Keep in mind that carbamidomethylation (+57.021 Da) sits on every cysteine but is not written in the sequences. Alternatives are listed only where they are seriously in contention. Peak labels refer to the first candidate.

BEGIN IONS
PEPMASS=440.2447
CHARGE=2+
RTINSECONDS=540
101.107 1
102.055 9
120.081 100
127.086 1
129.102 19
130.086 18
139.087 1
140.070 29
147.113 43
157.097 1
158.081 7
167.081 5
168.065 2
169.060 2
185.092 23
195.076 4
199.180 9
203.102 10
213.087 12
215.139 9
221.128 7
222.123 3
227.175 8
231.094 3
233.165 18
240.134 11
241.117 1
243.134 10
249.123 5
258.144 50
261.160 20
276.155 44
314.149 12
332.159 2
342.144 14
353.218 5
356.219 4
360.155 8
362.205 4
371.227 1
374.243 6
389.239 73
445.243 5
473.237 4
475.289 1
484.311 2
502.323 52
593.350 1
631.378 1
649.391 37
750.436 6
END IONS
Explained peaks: y1 = 147.113, y2 = 276.155, y3 = 389.239, y4 = 502.323, b2 = 249.123, y1-H2O = 129.102, y1-NH3 = 130.086, y2-H2O = 258.144, y3-H2O = 371.227, y4-H2O = 484.311, b3-H2O = 360.155, b4-H2O = 473.237, a2 = 221.128, internal IL-CO = 199.180, internal EI-CO = 215.139, internal IL = 227.175, internal EI = 243.134, internal EIL = 356.219, imm K = 101.107, imm E = 102.055, imm F = 120.081
Shortlist:
1. TFEILEK, 99%
Chemical formula: C41H66N8O13
Intensity explained: 66%
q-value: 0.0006
Observed mass: 878.475 Da

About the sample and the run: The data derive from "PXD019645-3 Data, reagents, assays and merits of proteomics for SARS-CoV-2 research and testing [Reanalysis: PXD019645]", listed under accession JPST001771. The sample: material: cells. The protease used was trypsin. Instrument used: Orbitrap Fusion Lumos.